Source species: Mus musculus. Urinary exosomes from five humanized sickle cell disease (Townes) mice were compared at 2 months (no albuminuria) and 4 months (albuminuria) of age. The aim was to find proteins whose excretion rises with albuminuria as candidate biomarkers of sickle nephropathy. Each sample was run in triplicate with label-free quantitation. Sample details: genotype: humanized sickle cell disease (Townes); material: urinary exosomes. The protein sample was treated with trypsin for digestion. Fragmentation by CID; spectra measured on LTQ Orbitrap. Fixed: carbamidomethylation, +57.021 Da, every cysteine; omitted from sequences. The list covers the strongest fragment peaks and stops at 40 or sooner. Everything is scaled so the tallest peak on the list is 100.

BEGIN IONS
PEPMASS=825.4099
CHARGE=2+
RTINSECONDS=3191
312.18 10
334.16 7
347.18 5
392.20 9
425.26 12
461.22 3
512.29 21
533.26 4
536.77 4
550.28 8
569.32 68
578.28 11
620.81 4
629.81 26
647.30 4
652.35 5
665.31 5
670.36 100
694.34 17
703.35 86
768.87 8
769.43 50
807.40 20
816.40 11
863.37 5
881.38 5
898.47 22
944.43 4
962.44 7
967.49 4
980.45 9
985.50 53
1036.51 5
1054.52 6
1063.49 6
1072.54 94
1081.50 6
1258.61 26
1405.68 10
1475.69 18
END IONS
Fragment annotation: 312.18 y2, 334.16 internal-FW, 392.20 b3, 425.26 y3, 512.29 y4, 536.77 y10^2, 550.28 a4, 569.32 y5, 578.28 b4, 620.81 y11-18^2, 629.81 y11^2, 647.30 b5-18, 652.35 y6-18, 665.31 b5, 670.36 y6, 694.34 y12-18^2, 703.35 y12^2, 768.87 y13^2, 769.43 y7, 816.40 precursor-18^2, 863.37 b7-18, 881.38 b7, 898.47 y8, 962.44 b8-18, 967.49 y9-18, 980.45 b8, 985.50 y9, 1054.52 y10-18, 1063.49 b9-18, 1072.54 y10, 1081.50 b9, 1258.61 y11, 1405.68 y12, 1475.69 b13
Proposed peptide: LMFWSSEVTGSLHR (firm, 99%)
Modifications: none | Calculated monoisotopic mass: 1648.8032 Da | Precursor error: +1.3 ppm | Cleavages seen: 13 of 13 | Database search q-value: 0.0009 | Protein: Pro-epidermal growth factor (Egf, P01132) | Organism: Mus musculus | Neutral mass: 1648.805 Da | Residues whose order the peaks leave open: none